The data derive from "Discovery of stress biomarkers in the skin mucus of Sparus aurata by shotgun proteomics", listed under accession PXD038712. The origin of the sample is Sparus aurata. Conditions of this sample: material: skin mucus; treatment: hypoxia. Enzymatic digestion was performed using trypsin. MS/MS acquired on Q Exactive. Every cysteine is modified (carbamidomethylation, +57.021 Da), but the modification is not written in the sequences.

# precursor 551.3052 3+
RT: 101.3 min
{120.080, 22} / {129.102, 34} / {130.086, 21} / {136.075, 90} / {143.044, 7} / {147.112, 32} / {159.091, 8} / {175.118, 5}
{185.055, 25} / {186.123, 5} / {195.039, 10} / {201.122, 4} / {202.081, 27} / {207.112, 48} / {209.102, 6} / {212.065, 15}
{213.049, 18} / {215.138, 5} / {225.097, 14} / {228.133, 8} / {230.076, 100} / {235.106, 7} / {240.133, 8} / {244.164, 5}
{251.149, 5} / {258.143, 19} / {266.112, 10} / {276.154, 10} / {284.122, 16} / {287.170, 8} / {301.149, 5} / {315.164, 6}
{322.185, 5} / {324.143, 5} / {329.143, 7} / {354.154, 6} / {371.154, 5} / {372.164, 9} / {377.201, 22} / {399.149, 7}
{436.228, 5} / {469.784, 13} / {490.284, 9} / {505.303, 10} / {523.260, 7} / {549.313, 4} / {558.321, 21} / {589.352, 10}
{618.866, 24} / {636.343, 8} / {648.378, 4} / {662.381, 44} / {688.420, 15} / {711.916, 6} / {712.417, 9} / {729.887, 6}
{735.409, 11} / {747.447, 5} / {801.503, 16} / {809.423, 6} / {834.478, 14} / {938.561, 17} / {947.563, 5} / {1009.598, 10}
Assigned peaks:
129.102,y1-H2O
130.086,y1-NH3
147.112,y1
202.081,a2
209.102,AH internal
212.065,b2-H2O
213.049,b2-NH3
215.138,IT internal
228.133,GGI internal
230.076,b2
251.149,HL internal
258.143,y2-H2O
276.154,y2
301.149,a3
315.164,SGGI internal
322.185,IAH internal
329.143,b3
377.201,y3
399.149,b4-NH3
469.784,y8^2+
490.284,y4
505.303,y9^2+
589.352,y5
618.866,y12^2+
662.381,y13^2+
688.420,y6
711.916,y14^2+
712.417,y14^2+ M+1
801.503,y7
938.561,y8
1009.598,y9
Interpretation: DNVSGGIAHLVVITEK (0.99)
Chemical formula: C72H122N20O24 | Theoretical neutral mass: 1650.8941 Da | Share of listed intensity explained: 56% | Backbone bonds with an ion: 12 of 15 | Protein: proteasome endopeptidase complex (psmb12, A0A671XE38) | Position in protein: 216-231 | Taxon: Sparus aurata | Neutral mass: 1650.894 Da | Residues the ladder does not order: D1-N2, G5-I7